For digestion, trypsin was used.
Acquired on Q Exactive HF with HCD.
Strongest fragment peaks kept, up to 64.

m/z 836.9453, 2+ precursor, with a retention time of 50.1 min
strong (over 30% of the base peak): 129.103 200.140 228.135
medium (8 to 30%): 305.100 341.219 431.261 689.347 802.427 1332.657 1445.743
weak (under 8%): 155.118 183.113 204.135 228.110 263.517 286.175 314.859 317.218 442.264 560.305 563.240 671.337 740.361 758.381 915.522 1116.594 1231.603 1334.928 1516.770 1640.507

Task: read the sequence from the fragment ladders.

Precursor neutral mass is 1671.876 Da (m/z 836.9453, charge state 2+).

y ions: C-terminus first, starting mass water plus a proton (19.018):
y2 204.135: +185.117 = perhaps G + K (order unknown)
y3 317.218: +113.083 = L/I
y4 431.261: +114.043 = N
y5 560.305: +129.044 = E
y6 689.347: +129.042 = E
y7 802.427: +113.080 = L/I
y8 915.522: +113.095 = L/I
y10 1116.594: +201.072 = perhaps N + S (order unknown)
y11 1231.603: +115.009 = D
y12 1332.657: +101.054 = T
y13 1445.743: +113.086 = L/I
y14 1516.770: +71.027 = A
What is left from the last y ion to MH+: 156.11 = V with the terminal +57.02

b series | from N-terminus | start H+ (1.007):
b2 228.135: +227.128 = perhaps A + R, or L/I + N, or Q + V (order unknown)
b3 341.219: +113.084 = L/I
b4 442.264: +101.045 = T
b6 671.337: +229.073 = perhaps D + N (order unknown)
b7 758.381: +87.044 = S

Joining the ladders at b 671.337 and y 1116.594: 114.04 = N

Result: [+57.0215]-VALTDNSLLEENL[gap 185.117], incomplete where a mass is shown. Mass does not tell L from I, so L stands for either.

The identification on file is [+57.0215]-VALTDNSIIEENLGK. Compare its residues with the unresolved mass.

Gap 185.117 -> GK (185.116)
Total: 1671.868 Da calculated, 1671.876 Da from the precursor.

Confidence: 85%
Fragment matches:
a1: 129.103
a2: 200.140
y2: 204.135
b2: 228.135
int. ALT: 286.175
y3: 317.218
b3: 341.219
y4: 431.261
b4: 442.264
y5: 560.305
b6: 671.337
y6: 689.347
b7-18: 740.361
b7: 758.381
y7: 802.427
y8: 915.522
y10: 1116.594
y11: 1231.603
y12: 1332.657
y13: 1445.743
y14: 1516.770